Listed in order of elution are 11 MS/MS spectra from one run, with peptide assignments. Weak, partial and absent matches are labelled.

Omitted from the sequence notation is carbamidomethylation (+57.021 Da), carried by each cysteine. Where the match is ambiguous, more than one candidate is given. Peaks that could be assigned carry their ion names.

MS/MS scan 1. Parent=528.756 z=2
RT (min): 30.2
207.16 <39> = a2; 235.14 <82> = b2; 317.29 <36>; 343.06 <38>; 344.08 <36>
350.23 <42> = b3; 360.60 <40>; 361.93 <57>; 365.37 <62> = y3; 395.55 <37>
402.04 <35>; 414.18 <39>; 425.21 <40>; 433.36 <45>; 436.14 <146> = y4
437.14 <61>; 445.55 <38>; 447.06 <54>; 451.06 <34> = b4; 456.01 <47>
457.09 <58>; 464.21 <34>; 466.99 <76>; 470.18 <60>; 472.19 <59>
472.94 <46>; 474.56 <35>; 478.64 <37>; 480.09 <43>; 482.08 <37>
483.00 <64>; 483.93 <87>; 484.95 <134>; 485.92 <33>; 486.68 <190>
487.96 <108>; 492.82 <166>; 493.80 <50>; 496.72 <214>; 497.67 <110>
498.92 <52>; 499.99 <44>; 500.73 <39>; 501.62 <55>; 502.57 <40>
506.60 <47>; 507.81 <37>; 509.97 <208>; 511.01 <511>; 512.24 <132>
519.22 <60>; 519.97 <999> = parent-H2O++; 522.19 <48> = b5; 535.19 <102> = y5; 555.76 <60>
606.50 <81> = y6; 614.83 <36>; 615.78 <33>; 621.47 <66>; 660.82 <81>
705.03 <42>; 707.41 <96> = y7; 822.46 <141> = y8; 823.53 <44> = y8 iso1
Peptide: M[Oxidation]SDTAVAFAK
How sure: 99%

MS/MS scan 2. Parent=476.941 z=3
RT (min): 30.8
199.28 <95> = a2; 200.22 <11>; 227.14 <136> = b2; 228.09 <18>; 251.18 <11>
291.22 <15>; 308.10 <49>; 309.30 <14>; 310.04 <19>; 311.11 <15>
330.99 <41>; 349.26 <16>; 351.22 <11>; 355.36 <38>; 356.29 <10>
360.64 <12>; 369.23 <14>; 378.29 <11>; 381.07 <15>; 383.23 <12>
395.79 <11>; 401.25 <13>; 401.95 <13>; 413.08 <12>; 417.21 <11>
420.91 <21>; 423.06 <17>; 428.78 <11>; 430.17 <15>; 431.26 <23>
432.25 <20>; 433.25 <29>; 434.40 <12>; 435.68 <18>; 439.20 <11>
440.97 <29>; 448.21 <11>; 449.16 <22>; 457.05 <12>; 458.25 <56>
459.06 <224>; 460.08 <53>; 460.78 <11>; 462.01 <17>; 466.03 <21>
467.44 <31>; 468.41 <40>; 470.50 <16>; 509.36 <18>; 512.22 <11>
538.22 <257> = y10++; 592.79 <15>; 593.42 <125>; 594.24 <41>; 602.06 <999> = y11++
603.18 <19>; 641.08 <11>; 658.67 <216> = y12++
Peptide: ILQGVVVSDKNEK
How sure: 75%
Runners-up: another sequence or form [25%]

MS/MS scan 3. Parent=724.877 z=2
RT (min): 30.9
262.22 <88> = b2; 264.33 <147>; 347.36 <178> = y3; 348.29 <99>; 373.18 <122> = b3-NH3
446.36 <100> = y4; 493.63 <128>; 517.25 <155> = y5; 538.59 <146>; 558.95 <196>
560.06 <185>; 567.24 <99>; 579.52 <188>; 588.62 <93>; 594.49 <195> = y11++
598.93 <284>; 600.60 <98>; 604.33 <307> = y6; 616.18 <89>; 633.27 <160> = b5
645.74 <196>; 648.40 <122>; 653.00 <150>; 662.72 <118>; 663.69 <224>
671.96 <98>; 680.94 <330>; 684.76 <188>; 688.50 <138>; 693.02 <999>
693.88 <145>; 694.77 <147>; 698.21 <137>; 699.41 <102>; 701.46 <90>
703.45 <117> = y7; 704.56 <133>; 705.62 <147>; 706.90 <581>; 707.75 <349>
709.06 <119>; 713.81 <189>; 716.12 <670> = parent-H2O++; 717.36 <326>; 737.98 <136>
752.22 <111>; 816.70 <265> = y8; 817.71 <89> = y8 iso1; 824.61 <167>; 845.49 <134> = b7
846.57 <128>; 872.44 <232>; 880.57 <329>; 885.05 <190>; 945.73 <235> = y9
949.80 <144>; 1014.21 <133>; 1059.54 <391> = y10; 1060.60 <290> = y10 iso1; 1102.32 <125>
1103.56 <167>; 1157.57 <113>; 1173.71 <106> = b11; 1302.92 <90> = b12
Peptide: M[Oxidation]NKNELVSAVAEK
How sure: 99%

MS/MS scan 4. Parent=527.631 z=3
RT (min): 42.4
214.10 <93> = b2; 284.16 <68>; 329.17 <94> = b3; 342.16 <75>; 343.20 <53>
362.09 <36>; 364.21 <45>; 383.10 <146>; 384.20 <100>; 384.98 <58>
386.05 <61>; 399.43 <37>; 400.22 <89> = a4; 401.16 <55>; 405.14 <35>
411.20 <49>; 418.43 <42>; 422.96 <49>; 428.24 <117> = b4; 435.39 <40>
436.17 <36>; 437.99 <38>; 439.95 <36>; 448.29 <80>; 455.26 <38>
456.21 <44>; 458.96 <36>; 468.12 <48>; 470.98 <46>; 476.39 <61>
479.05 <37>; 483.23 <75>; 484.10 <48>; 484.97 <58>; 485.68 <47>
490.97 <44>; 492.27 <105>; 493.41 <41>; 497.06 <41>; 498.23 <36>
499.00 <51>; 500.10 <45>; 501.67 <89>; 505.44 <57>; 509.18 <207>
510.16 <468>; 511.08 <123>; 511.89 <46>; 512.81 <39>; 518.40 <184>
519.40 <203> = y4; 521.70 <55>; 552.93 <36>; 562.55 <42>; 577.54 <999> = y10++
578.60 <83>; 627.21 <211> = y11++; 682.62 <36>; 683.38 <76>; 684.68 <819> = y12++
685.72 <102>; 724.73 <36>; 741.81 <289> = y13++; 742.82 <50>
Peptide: VNDVPVLVEPSTRR
How sure: 90%

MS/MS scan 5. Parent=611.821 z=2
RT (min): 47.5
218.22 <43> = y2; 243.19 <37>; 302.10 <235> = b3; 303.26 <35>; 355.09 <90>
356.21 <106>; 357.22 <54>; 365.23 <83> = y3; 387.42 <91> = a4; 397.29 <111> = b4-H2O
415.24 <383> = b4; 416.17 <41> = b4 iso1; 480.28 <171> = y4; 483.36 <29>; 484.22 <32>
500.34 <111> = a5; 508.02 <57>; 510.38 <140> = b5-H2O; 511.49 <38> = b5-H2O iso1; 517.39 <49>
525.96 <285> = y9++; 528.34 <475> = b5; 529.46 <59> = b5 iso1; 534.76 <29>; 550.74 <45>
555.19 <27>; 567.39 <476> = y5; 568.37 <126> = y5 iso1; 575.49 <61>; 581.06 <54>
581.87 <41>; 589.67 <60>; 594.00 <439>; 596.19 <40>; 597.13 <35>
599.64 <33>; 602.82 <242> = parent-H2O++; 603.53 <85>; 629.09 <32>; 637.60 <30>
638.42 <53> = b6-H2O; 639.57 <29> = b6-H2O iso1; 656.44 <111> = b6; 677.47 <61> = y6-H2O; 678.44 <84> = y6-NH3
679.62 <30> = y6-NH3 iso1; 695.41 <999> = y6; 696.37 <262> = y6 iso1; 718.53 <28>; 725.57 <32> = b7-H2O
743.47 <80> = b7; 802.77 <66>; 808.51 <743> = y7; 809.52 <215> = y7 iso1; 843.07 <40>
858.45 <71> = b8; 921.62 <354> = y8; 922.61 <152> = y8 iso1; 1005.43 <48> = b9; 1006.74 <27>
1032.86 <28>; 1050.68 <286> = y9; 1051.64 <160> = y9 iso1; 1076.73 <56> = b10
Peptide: TAELIQSDFAK
How sure: 99%

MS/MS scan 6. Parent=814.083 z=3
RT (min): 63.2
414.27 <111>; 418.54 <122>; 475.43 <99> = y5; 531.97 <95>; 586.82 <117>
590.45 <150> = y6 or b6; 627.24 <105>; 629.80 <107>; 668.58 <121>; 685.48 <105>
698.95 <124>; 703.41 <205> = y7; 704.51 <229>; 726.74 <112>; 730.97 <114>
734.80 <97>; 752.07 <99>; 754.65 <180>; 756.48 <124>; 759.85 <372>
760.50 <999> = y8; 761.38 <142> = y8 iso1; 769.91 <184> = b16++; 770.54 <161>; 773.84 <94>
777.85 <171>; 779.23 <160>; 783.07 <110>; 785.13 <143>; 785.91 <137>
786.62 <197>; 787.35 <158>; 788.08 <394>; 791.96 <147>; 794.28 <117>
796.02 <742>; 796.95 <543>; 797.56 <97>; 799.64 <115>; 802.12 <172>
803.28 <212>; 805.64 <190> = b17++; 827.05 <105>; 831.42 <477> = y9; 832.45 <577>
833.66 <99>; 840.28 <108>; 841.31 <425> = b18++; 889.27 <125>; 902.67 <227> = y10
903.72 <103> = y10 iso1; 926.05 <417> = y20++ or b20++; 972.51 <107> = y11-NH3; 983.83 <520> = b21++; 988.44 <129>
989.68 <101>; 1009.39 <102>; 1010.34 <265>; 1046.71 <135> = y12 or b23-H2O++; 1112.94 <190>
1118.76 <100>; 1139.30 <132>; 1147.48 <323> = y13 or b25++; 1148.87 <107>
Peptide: AFGGEKAGFTLVDTGSAAGLDGSIAK
How sure: 90%

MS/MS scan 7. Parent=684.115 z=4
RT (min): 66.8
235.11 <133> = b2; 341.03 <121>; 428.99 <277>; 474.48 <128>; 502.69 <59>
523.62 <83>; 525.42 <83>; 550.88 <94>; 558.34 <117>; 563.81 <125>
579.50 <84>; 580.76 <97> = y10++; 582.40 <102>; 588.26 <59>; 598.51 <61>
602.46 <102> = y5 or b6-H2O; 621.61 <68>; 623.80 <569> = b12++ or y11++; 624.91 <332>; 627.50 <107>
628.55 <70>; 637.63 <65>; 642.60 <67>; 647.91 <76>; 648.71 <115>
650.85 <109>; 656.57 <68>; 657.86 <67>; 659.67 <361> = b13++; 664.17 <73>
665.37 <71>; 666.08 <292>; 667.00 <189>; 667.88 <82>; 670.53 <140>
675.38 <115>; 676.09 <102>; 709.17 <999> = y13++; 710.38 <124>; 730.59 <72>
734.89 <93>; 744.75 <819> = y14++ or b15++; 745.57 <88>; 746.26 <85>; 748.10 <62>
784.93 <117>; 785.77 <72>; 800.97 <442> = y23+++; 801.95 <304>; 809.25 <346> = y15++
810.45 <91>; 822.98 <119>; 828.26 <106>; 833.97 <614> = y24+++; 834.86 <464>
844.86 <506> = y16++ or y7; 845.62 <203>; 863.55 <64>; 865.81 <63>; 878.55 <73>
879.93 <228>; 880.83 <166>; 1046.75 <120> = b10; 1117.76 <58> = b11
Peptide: AYVDNGNKLAAEAGLSDLSLEEVVKK
How sure: 99%

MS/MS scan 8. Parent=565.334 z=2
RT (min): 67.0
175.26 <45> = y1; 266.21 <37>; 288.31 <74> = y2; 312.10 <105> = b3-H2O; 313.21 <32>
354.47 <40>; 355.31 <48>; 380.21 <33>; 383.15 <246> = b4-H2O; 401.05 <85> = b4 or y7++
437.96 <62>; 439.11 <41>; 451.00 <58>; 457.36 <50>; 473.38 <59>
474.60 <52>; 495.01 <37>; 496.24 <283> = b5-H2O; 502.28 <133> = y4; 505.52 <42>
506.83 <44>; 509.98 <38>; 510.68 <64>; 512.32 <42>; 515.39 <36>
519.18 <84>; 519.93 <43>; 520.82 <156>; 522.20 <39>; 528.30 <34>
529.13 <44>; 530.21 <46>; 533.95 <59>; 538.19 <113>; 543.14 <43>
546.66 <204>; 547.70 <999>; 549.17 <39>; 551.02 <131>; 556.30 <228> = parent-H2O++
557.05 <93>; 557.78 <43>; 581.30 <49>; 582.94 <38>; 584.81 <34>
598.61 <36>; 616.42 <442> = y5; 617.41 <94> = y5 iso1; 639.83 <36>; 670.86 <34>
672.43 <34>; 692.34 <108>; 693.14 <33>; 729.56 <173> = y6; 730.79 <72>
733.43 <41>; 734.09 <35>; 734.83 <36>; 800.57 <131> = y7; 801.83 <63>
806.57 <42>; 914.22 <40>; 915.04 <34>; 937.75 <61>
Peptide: ESLALNTLLR
How sure: 98%

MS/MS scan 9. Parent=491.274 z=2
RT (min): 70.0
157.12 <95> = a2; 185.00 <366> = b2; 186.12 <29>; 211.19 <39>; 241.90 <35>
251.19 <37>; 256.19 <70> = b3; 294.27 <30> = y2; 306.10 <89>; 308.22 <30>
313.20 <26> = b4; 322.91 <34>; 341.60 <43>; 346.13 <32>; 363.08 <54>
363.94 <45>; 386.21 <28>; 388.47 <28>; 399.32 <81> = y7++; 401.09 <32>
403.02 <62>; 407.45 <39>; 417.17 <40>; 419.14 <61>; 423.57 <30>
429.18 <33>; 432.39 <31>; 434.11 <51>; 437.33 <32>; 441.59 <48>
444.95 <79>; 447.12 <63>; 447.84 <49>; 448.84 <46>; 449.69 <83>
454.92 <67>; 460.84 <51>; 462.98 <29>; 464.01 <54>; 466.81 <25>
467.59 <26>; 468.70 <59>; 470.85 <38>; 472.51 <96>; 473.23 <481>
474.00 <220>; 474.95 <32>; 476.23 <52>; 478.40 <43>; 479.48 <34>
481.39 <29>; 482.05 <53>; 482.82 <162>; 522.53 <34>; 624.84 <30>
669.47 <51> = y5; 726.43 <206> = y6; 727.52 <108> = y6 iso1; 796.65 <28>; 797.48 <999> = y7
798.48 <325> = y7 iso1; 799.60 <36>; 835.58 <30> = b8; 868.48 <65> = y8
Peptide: LAAGFDLFK
How sure: 98%

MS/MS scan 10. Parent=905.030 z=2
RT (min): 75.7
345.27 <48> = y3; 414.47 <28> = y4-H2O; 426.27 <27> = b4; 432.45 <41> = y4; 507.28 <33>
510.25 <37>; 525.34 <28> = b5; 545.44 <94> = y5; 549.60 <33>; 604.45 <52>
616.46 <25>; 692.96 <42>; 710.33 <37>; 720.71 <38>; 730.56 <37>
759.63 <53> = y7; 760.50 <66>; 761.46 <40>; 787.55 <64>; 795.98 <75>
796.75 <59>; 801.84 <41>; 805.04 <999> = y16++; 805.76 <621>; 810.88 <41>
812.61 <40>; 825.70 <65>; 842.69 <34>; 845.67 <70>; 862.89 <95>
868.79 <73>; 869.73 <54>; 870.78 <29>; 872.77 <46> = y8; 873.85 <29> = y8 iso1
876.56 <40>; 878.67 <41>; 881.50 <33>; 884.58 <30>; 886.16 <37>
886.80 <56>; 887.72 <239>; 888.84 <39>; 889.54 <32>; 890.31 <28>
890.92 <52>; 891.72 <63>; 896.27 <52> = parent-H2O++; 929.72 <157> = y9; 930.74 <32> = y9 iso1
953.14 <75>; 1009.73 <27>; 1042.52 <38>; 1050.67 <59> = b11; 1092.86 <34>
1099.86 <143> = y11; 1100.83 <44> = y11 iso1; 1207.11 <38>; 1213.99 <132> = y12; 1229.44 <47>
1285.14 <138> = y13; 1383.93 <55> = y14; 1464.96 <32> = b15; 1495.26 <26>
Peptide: SIPQVANGLGITILSTPK
How sure: 99%

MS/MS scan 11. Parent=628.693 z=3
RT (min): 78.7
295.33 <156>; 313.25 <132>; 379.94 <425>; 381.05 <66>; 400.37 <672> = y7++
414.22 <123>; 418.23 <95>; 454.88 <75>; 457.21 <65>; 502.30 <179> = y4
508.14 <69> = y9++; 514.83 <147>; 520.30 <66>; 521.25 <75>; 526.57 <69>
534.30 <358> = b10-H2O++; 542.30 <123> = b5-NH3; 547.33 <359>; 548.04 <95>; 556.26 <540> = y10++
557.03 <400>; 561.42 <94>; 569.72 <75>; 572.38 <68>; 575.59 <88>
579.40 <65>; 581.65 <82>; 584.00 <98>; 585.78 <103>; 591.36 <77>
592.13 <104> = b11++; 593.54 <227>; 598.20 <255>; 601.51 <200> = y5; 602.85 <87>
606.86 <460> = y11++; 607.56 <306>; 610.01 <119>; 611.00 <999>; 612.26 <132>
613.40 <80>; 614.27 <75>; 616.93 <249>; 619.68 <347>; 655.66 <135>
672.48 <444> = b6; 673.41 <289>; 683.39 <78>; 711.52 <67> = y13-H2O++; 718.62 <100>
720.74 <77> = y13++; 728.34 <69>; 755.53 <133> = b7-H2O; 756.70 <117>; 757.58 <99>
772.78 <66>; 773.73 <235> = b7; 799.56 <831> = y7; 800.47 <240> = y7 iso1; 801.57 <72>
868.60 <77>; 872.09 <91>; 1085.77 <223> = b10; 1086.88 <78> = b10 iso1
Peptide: IAFLNLTPSQPTVDVLR
How sure: 90%

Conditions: The proteins underwent trypsin digestion. The instrument was LTQ Orbitrap Elite. Low-resolution MS/MS; allow 0.5 m/z on fragment masses.